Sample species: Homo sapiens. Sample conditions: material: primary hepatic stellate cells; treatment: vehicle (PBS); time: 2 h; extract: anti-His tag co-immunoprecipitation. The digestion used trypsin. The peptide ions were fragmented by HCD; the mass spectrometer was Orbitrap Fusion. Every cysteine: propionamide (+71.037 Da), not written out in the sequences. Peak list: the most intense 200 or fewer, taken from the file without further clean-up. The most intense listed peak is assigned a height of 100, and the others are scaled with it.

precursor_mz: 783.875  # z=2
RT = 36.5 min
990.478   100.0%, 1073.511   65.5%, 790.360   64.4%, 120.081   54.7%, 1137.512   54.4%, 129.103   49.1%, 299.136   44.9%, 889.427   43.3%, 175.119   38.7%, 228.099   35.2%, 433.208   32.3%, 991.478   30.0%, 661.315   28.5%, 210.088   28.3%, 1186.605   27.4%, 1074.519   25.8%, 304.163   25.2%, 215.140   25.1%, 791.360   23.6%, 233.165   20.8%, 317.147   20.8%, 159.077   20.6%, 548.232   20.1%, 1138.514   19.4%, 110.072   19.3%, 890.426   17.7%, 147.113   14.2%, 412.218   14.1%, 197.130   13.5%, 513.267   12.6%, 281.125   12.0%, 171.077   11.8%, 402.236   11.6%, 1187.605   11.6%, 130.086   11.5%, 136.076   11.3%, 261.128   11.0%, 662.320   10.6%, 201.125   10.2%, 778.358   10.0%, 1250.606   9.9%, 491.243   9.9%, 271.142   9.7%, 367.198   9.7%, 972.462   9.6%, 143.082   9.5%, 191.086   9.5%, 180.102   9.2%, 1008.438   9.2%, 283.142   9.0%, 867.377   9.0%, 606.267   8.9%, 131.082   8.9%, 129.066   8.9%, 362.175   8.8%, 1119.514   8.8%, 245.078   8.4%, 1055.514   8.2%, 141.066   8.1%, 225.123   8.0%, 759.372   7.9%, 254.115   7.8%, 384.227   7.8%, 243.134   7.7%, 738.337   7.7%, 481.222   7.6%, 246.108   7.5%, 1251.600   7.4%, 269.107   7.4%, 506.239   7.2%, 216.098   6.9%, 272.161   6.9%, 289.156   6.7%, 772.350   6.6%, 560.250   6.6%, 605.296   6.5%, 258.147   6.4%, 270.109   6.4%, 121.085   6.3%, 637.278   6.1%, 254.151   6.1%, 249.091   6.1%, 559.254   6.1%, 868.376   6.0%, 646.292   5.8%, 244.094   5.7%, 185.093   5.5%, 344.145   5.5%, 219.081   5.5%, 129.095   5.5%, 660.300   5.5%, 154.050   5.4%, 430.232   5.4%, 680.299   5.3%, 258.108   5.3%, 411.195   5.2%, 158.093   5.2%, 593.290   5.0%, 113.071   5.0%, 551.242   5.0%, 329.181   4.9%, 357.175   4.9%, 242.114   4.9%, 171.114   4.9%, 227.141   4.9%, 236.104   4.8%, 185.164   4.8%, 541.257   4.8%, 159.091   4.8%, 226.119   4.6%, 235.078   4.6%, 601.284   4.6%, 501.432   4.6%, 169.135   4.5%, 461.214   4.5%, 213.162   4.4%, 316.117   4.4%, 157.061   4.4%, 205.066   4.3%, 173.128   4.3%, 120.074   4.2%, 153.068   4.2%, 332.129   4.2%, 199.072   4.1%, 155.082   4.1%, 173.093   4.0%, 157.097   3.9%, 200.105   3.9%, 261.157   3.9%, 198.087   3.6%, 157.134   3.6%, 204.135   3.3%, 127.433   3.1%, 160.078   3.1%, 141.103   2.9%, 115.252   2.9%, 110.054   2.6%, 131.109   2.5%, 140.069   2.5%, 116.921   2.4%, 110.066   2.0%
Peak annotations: 131.082 a2 | 141.066 b2-H2O | 158.093 y1-NH3 | 159.077 b2 | 173.128 internal TV-CO | 175.119 y1 | 201.125 internal TV | 215.140 internal EL-CO | 225.123 internal EL-H2O | 228.099 b3-H2O | 243.134 internal EL | 245.078 internal DE | 246.108 b3 | 249.091 internal M[+15.9949]T | 254.151 internal SAL-H2O | 261.128 internal LM[+15.9949] | 272.161 internal SAL | 299.136 b4-H2O | 304.163 y2 | 317.147 b4 | 362.175 internal LM[+15.9949]T | 402.236 a5 | 412.218 b5-H2O | 430.232 b5 | 433.208 y3 | 513.267 b6-CH4SO | 548.232 y4 | 559.254 b6-H2O | 560.250 y9-H2O(2+) | 660.300 b7-H2O | 661.315 y5 | 662.320 y5 M+1 | 759.372 b8-H2O | 772.350 y6-H2O | 790.360 y6 | 791.360 y6 M+1 | 889.427 y7 | 890.426 y7 M+1 | 972.462 y8-H2O | 990.478 y8 | 991.478 y8 M+1 | 1073.511 y9-CH4SO | 1074.519 y9-CH4SO M+1 | 1137.512 y9 | 1138.514 y9 M+1 | 1186.605 y10-CH4SO | 1187.605 y10-CH4SO M+1 | 1250.606 y10 | 1251.600 y10 M+1
Candidate: GTSALM[+15.9949]TVELDEER
Confidence in the match: near certain
Modifications: oxidation on M6; Molecular formula: C63H107N17O27S; Explained intensity: 59%; Bond coverage: 12 of 13; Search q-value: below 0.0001; Organism: Homo sapiens; Measured neutral mass: 1565.735 Da